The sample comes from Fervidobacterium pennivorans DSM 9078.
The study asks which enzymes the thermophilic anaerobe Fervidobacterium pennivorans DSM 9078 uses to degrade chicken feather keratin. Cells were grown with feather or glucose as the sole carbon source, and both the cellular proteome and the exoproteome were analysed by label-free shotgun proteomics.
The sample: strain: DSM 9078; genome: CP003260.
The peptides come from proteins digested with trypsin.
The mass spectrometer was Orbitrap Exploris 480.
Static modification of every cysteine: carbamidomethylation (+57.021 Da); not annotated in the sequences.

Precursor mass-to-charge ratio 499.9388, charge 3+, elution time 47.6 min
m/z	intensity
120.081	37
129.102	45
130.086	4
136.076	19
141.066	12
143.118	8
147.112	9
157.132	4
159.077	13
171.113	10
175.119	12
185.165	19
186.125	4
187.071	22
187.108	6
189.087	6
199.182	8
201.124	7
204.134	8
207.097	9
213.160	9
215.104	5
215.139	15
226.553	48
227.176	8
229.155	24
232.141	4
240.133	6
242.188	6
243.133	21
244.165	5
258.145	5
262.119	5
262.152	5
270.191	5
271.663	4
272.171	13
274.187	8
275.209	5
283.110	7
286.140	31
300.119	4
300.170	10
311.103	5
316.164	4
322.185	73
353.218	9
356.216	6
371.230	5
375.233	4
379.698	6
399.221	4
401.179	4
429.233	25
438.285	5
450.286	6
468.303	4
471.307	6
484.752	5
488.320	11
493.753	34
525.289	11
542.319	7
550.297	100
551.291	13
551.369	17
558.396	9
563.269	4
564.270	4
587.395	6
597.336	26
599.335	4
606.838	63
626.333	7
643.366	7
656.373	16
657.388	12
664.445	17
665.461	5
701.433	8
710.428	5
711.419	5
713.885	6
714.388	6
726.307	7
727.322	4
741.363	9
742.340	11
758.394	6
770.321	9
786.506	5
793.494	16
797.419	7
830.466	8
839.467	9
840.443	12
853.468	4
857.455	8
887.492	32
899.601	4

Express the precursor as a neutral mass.
Applying (m/z − 1.00728) × 3 yields 1496.795 Da.

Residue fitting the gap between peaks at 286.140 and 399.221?
gap=113.081; residue=leucine or isoleucine (L/I); residue mass=113.084

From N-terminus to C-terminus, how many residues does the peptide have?
A total of 14 residues.

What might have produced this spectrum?
1. ADVILEVDTPGRGR, probability 99%

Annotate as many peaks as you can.
- 159.077: a2
- 175.119: y1
- 187.071: b2
- 232.141: y2
- 258.145: a3
- 271.663: y5++
- 286.140: b3
- 322.185: y6++
- 356.216: internal ILE
- 371.230: a4
- 379.698: y7++
- 399.221: b4
- 429.233: y8++
- 484.752: y9-H2O++
- 493.753: y9++
- 525.289: y5-NH3
- 542.319: y5
- 550.297: y10++
- 606.838: y11++
- 626.333: y6-NH3
- 643.366: y6
- 656.373: y12++
- 713.885: y13++
- 714.388: y13++ iso1
- 741.363: y7-NH3
- 758.394: y7
- 857.455: y8

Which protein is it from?
DUF3798 domain-containing protein (Ferpe_1690, H9UE05), residues 126 to 139.

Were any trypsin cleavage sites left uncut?
Number missed: 1, directly after R12.

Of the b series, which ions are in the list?
b2, b3 and b4.

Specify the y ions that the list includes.
y1, y2, y5, y6, y7, y8, y9, y10, y11, y12 and y13.